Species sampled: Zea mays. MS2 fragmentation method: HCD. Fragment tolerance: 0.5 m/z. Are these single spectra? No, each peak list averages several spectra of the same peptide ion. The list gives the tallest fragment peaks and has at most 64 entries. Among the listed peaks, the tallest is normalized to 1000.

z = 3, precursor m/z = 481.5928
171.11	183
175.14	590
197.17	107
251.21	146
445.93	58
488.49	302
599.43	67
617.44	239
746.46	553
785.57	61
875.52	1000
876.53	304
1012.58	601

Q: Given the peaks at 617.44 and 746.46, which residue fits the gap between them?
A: The gap amounts to 129.02; the matching residue is glutamate (E) at residue mass 129.04.

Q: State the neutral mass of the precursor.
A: M = (m/z − 1.00728) × 3 = 1441.757 Da.

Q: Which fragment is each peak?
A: 875.52 y7; 1012.58 y8; 175.14 y1; 746.46 y6; 876.53 y7 13C; 488.49 y4; 617.44 y5; 171.11 b2; 599.43 y5-H2O

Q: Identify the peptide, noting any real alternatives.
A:
* VAFIHEEEIISR, 99%

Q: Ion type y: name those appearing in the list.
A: y1, y4, y5, y6, y7 and y8.

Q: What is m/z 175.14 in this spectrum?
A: Peak m/z 175.14 -> y1: the last residue (R), charge 1+.

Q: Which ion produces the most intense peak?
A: m/z 875.52 is y7: the last 7 residues (EEEIISR), charge 1+.